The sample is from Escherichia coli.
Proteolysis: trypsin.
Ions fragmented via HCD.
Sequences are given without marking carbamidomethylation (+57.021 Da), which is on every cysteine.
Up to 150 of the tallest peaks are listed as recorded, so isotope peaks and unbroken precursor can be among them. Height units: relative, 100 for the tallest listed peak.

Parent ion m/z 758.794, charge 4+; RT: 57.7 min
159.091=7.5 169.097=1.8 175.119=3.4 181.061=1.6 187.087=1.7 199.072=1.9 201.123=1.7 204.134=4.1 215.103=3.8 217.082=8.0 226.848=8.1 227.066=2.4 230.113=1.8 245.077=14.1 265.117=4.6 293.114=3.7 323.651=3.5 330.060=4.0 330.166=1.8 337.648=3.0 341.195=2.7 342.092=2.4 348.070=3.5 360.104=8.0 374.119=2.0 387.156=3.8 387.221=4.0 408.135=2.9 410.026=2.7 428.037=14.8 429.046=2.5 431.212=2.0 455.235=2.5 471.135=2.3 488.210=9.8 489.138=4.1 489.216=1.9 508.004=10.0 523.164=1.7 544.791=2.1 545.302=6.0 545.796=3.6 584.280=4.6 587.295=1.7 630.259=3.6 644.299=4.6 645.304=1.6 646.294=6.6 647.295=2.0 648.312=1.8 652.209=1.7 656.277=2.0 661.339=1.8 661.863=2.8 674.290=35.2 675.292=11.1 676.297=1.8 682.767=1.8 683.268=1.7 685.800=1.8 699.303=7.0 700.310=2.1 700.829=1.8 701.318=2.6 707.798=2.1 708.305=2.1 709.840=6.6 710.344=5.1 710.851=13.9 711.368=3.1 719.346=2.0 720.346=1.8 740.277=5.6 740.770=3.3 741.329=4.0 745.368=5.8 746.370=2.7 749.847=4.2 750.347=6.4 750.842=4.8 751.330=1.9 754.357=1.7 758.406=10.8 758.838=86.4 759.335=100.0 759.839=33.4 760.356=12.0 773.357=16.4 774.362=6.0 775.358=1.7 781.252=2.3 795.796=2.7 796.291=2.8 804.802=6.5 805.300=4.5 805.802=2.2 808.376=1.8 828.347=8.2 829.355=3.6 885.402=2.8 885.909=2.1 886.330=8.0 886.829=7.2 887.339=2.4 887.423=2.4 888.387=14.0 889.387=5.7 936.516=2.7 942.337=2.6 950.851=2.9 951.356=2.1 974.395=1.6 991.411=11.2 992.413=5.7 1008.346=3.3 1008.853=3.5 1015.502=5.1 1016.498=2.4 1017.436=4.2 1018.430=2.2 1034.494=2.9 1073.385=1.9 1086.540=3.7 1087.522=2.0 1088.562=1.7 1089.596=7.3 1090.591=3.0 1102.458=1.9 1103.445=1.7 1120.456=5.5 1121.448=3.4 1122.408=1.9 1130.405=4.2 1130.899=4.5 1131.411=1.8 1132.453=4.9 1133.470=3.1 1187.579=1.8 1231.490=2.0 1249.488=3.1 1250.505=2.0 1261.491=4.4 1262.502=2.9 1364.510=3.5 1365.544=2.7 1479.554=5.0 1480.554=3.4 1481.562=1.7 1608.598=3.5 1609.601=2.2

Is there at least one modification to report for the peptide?
Modifications to report: none.

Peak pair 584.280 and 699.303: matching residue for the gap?
The distance between the peaks is 115.023, which fits the residue mass of aspartate (D), 115.027.

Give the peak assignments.
204.13 [y_2 +GK] | 341.20 [y_3 +H] | 455.24 [y_4 +N] | 584.28 [y_5 +E] | 699.30 [y_6 +D] | 828.35 [y_7 +E] | 991.41 [y_8 +Y] | 1120.46 [y_9 +E] | 1249.49 [y_10 +E] | 1364.51 [y_11 +D] | 682.77 [y_11 2+] | 1479.55 [y_12 +D] | 740.28 [y_12 2+] | 1608.60 [y_13 +E] | 804.80 [y_13 2+] | 886.33 [y_14 2+ +Y] | 950.85 [y_15 2+ +E] | 1130.41 [y_18 2+ +DED] | 387.16 [b_3 +RDD] | 488.21 [b_4 +T] | 674.29 [b_5 +W] | 337.65 [b_5 2+] | 773.36 [b_6 +V] | 888.39 [b_7 +D] | 1017.44 [b_8 +E] | 1132.45 [b_9 +D] | 1261.49 [b_10 +E] | 974.40 [y_8-NH3] | 1102.46 [y_9-H2O] | 1103.45 [y_9-NH3] | 1231.49 [y_10-H2O] | 795.80 [y_13-H2O 2+] | 942.34 [y_15-NH3 2+] | 656.28 [b_5-H2O] | 646.29 [a_5] | 215.10 [internal VD] | 227.07 [internal DE-H2O] | 245.08 [internal DE] | 265.12 [internal EY-CO] | 293.11 [internal EY] | 342.09 [internal DED-H2O] | 360.10 [internal DED] | 374.12 [internal EDE] | 523.16 [internal YEDD] | 159.09 [imm(W)] | 489.22 [b_4 M+1] | 647.30 [a_5 M+1] | 675.29 [b_5 M+1] | 676.30 [b_5 M+2] | 683.27 [y_11 2+ M+1] | 700.31 [y_6 M+1] | 774.36 [b_6 M+1] | 796.29 [y_13-H2O 2+ M+1] | 805.30 [y_13 2+ M+1] | 805.80 [y_13 2+ M+2] | 829.36 [y_7 M+1] | 886.83 [y_14 2+ M+1] | 889.39 [b_7 M+1] | 951.36 [y_15 2+ M+1] | 992.41 [y_8 M+1] | 1130.90 [y_18 2+ M+1] | 1262.50 [b_10 M+1] | 1480.55 [y_12 M+1] | 1481.56 [y_12 M+2] | 1609.60 [y_13 M+1]

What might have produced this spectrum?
{"RDDTWVDEDEYEDDEEYEDENHGK": "high, 99%"}
Apparently also in the isolation window: TDLTAQEPAWQTR/2 at m/z 758.87, with 175.12 [y_1] | 217.08 [b_2] | 330.17 [b_3] | 431.21 [b_4] | 661.34 [y_5] | 1187.58 [y_10]